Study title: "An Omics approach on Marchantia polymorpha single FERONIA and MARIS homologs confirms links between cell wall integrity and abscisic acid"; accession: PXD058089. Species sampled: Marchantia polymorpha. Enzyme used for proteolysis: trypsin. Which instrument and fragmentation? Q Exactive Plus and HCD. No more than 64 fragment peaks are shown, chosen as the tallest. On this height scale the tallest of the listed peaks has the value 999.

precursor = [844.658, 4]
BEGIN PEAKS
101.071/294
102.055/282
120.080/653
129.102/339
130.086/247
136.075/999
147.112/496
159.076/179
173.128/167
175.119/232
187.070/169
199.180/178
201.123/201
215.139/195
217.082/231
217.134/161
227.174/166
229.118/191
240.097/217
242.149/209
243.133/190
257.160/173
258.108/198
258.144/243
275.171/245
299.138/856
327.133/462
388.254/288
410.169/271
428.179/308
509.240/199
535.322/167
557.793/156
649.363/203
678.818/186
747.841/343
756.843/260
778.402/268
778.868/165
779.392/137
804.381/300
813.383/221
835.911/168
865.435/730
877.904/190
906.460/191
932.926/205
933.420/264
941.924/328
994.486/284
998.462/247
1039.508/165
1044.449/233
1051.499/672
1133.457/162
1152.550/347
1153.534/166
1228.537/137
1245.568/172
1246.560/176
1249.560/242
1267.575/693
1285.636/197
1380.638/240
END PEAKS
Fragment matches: y1 +K = 147.11; y2 +Q = 275.17; y3 +L = 388.25; y4 +F = 535.32; y5 +N = 649.36; y6 +E = 778.40; y7 +S = 865.44; y8 +E = 994.49; y9 +G = 1051.50; y10 +T = 1152.55; y11 +D = 1267.58; b2 +YY = 327.13; b3 +T = 428.18; b7 = 813.38; b10 +KPD = 1153.53; b13 2+ +EET = 756.84; b15 2+ +LE = 877.90; b16 2+ +Q = 941.92; y1-H2O = 129.10; y1-NH3 = 130.09; y2-H2O = 257.16; y2-NH3 = 258.14; y11-H2O = 1249.56; b3-H2O = 410.17; b4-H2O = 509.24; b13-H2O 2+ = 747.84; b14-H2O 2+ = 804.38; b16-H2O 2+ = 932.93; b16-NH3 2+ = 933.42; a2 = 299.14; TG internal = 159.08; TV-CO internal = 173.13; GE internal = 187.07; II-CO internal = 199.18; TV internal = 201.12; TL internal = 215.14; DT internal = 217.08; II internal = 227.17; ID internal = 229.12; EQ-H2O internal = 240.10; QI internal = 242.15; LE internal = 243.13; EQ internal = 258.11; immonium Q = 101.07; immonium E = 102.06; immonium F = 120.08; immonium Y = 136.08
Top hit: YYTVTGQKPDEETLEQIIDTGESENFLQK
Assignment confidence: 0.99
Explained intensity: 82% | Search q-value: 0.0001 | Observed mass: 3374.603 Da